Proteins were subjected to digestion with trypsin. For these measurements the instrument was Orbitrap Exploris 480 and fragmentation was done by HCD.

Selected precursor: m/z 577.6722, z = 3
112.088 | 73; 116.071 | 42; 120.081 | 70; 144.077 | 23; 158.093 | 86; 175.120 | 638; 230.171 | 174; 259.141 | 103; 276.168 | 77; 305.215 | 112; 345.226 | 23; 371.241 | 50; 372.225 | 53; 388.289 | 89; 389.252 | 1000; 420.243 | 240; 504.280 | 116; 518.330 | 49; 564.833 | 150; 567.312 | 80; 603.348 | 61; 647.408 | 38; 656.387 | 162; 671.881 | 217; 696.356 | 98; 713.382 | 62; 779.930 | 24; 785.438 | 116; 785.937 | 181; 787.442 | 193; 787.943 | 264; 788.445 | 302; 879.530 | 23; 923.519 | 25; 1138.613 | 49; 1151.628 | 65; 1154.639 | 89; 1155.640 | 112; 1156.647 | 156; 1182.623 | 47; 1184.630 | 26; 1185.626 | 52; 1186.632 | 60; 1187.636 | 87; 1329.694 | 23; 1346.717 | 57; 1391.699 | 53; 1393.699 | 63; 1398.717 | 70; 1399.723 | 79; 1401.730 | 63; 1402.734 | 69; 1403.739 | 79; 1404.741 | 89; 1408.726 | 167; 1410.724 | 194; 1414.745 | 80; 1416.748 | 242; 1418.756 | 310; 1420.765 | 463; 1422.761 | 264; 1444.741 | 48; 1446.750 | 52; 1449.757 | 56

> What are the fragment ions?
* 175.12 = y1 +R
* 276.17 = y2 +T
* 389.25 = y3 +L
* 504.28 = y4 +D
* 603.35 = y5 +V
* 518.33 = y6 2+ +K(+304.21)
* 656.39 = y8 2+ +FE
* 420.24 = b1 +(+304.21)-D
* 567.31 = b2 +F
* 696.36 = b3 +E
* 564.83 = b4 2+ +K(+304.21)
* 671.88 = b6 2+ +VD
* 158.09 = y1-NH3
* 259.14 = y2-NH3
* 371.24 = y3-H2O
* 372.23 = y3-NH3
* 647.41 = internal K(+304.21)VD
* 112.09 = imm R-NH3
* 120.08 = imm F
* 305.22 = intact tag

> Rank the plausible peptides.
(+304.21)-DFEK(+304.21)VDLTR
P(correct): 0.99

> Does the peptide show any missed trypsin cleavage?
The number of missed sites is 1: after K4.

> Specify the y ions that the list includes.
y1, y2, y3, y4, y5, y6 and y8.

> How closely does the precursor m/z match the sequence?
Calculation gives m/z 577.6693, hence an error of +5.1 ppm.